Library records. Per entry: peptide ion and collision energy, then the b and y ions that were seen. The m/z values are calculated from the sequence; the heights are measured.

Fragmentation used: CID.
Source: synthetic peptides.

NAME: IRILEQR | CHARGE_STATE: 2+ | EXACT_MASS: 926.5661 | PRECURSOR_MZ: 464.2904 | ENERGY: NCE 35
- 175.119[0.08] y1
- 270.192[0.09] b2
- 303.178[0.87] y2
- 383.277[0.03] b3
- 407.748[0.03] y6^2+
- 432.220[0.05] y3
- 496.361[0.13] b4
- 545.304[0.09] y4
- 625.403[1.00] b5
- 658.388[0.27] y5
- 753.462[0.13] b6

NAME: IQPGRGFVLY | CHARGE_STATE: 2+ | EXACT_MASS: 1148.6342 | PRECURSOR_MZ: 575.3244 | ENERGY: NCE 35
- 182.081[0.06] y1
- 242.150[0.33] b2
- 295.165[0.07] y2
- 339.203[0.02] b3
- 428.245[0.05] b8^2+
- 454.753[0.38] y8^2+
- 484.787[0.39] b9^2+
- 518.782[0.02] y9^2+
- 552.325[0.02] b5
- 756.415[0.02] b7
- 855.484[0.10] b8
- 908.499[1.00] y8
- 968.568[0.02] b9

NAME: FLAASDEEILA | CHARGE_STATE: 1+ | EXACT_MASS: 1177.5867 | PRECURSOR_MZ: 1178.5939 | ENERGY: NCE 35
- 574.308[0.01] y5
- 605.293[0.03] b6
- 734.336[0.02] b7
- 776.367[0.02] y7
- 847.404[0.04] y8
- 863.378[0.18] b8
- 918.441[0.01] y9
- 976.462[0.75] b9
- 1089.546[1.00] b10

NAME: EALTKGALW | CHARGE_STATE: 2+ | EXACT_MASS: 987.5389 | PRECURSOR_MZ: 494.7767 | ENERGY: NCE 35
- 201.087[0.05] b2
- 205.097[1.00] y1
- 314.171[0.03] b3
- 318.181[0.38] y2
- 392.732[0.08] b8^2+
- 394.737[0.15] y7^2+
- 415.219[0.03] b4
- 446.240[0.22] y4
- 543.314[0.02] b5
- 574.335[0.23] y5
- 671.372[0.03] b7
- 675.382[0.33] y6
- 784.456[0.23] b8
- 788.466[0.13] y7

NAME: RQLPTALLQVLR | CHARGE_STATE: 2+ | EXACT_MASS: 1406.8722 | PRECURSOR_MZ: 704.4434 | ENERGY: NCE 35
- 387.271[0.06] y3
- 390.740[0.17] b7^2+
- 398.251[0.17] b3
- 447.282[0.22] b8^2+
- 511.311[0.06] b9^2+
- 515.330[0.06] y4
- 560.846[0.17] b10^2+
- 628.414[0.11] y5
- 667.389[0.33] b6
- 741.498[0.11] y6
- 780.473[0.72] b7
- 812.535[0.11] y7
- 893.557[0.39] b8
- 913.583[0.06] y8
- 1010.636[1.00] y9
- 1021.615[0.50] b9
- 1120.684[0.33] b10
- 1123.720[0.61] y10
- 1233.768[0.94] b11
- 1251.778[1.00] y11

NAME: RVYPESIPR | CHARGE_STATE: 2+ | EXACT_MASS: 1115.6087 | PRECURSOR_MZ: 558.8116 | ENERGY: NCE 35
- 175.119[0.10] y1
- 256.177[0.06] b2
- 272.172[0.16] y2
- 349.695[0.05] y6^2+
- 385.256[0.05] y3
- 419.240[0.08] b3
- 431.227[0.03] y7^2+
- 471.756[0.02] b8^2+
- 472.288[1.00] y4
- 516.293[0.05] b4
- 601.330[0.04] y5
- 645.336[0.65] b5
- 698.383[0.32] y6
- 732.367[0.18] b6
- 845.452[0.51] b7
- 861.446[0.25] y7
- 942.504[0.10] b8
- 960.515[0.35] y8

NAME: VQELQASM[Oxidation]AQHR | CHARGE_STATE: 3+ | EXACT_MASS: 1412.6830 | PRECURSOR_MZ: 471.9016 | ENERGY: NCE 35
- 228.134[0.35] b2
- 312.178[0.04] y2
- 357.177[0.09] b3
- 373.174[0.04] y6^2+
- 440.236[0.04] y3
- 511.274[0.05] y4
- 593.785[1.00] y10^2+
- 657.815[0.40] y11^2+
- 658.309[0.40] y5
- 745.341[0.04] y6
- 816.378[0.04] y7

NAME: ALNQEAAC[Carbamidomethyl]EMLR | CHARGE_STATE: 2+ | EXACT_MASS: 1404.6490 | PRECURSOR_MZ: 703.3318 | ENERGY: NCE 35
- 288.203[0.20] y2
- 299.171[0.05] b3
- 419.243[0.21] y3
- 425.699[0.03] y7^2+
- 427.230[0.09] b4
- 490.220[0.02] y8^2+
- 548.286[0.25] y4
- 554.250[0.07] y9^2+
- 556.273[0.35] b5
- 611.271[0.88] y10^2+
- 627.310[0.20] b6
- 667.813[0.12] y11^2+
- 708.317[0.38] y5
- 779.354[0.66] y6
- 850.391[1.00] y7
- 858.377[0.08] b8
- 979.434[0.50] y8
- 987.420[0.09] b9
- 1107.492[0.19] y9
- 1118.460[0.18] b10
- 1221.535[0.09] y10
- 1231.545[0.21] b11

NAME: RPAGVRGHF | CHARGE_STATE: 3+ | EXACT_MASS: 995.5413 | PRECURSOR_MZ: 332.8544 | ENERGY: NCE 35
- 166.086[0.21] y1
- 254.161[0.01] b2
- 319.198[0.03] b6^2+
- 347.709[0.03] b7^2+
- 382.220[0.02] b4
- 416.238[1.00] b8^2+
- 420.727[0.09] y8^2+

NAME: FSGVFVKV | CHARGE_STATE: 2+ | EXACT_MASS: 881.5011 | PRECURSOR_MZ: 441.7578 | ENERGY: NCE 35
- 235.108[0.40] b2
- 246.181[0.24] y2
- 292.129[0.05] b3
- 324.708[0.01] y6^2+
- 345.250[0.12] y3
- 383.218[0.16] b7^2+
- 391.198[0.27] b4
- 492.318[0.63] y4
- 538.266[0.07] b5
- 591.386[0.08] y5
- 637.334[0.27] b6
- 648.408[1.00] y6
- 735.440[0.23] y7
- 765.429[0.16] b7

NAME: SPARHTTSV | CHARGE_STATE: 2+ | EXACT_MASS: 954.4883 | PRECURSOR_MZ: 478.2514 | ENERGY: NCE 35
- 185.092[0.06] b2
- 205.118[0.16] y2
- 256.129[0.03] b3
- 275.148[0.02] b5^2+
- 306.166[0.08] y3
- 325.672[0.11] b6^2+
- 350.690[0.03] y6^2+
- 376.196[0.47] b7^2+
- 386.209[0.08] y7^2+
- 407.214[0.08] y4
- 412.230[0.19] b4
- 419.712[1.00] b8^2+
- 434.735[0.31] y8^2+
- 544.273[0.08] y5
- 549.289[0.20] b5
- 650.337[0.21] b6
- 700.374[0.06] y6
- 751.385[0.17] b7
- 771.411[0.09] y7
- 838.417[0.03] b8

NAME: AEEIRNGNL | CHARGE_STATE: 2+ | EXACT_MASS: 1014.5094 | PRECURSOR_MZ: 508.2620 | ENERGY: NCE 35
- 201.087[0.53] b2
- 246.145[0.08] y2
- 287.159[0.05] y5^2+
- 303.166[0.05] y3
- 330.130[0.34] b3
- 408.222[0.26] y7^2+
- 417.209[0.26] y4
- 442.715[0.76] b8^2+
- 443.214[0.87] b4
- 472.743[0.08] y8^2+
- 573.310[0.71] y5
- 599.315[0.50] b5
- 686.394[0.50] y6
- 713.358[0.13] b6
- 770.379[0.16] b7
- 815.437[1.00] y7
- 884.422[0.18] b8

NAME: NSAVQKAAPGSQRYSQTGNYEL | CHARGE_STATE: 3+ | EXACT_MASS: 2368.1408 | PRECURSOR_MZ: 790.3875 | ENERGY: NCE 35
- 261.145[0.02] y2
- 273.119[0.02] b3
- 372.188[0.03] b4
- 424.208[0.04] y3
- 500.246[0.01] b5
- 570.294[0.03] b12^2+
- 595.272[0.04] y5
- 628.341[0.02] b6
- 648.344[0.17] b13^2+
- 679.820[0.04] y11^2+
- 696.320[0.21] y6
- 699.378[0.05] b7
- 723.336[0.04] y12^2+
- 729.876[0.13] b14^2+
- 751.847[0.01] y13^2+
- 770.416[0.26] b8
- 773.392[0.23] b15^2+
- 800.374[0.16] y14^2+
- 824.378[0.05] y7
- 835.892[0.05] y15^2+
- 837.421[0.80] b16^2+
- 871.411[0.02] y16^2+
- 887.945[0.46] b17^2+
- 911.411[0.05] y8
- 916.456[0.16] b18^2+
- 935.458[0.03] y17^2+
- 973.477[0.60] b19^2+
- 999.487[0.12] y18^2+
- 1011.522[0.03] b11
- 1049.022[0.13] y19^2+
- 1055.009[1.00] b20^2+
- 1074.474[0.04] y9
- 1084.540[0.11] y20^2+
- 1119.530[0.36] b21^2+

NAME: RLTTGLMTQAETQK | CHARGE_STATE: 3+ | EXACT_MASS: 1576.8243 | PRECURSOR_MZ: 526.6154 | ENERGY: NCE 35
- 275.171[0.05] y2
- 321.700[0.16] b6^2+
- 371.240[0.05] b3
- 376.219[0.42] y3
- 387.221[0.21] b7^2+
- 403.206[0.53] y7^2+
- 437.744[0.58] b8^2+
- 468.726[0.21] y8^2+
- 472.288[0.11] b4
- 501.774[0.84] b9^2+
- 505.262[1.00] y4
- 537.292[0.47] b10^2+
- 576.299[0.84] y5
- 601.814[0.68] b11^2+
- 642.393[0.42] b6
- 652.337[0.21] b12^2+
- 704.357[0.37] y6
- 716.367[0.58] b13^2+
- 773.434[0.42] b7
- 805.405[0.26] y7
- 874.482[0.05] b8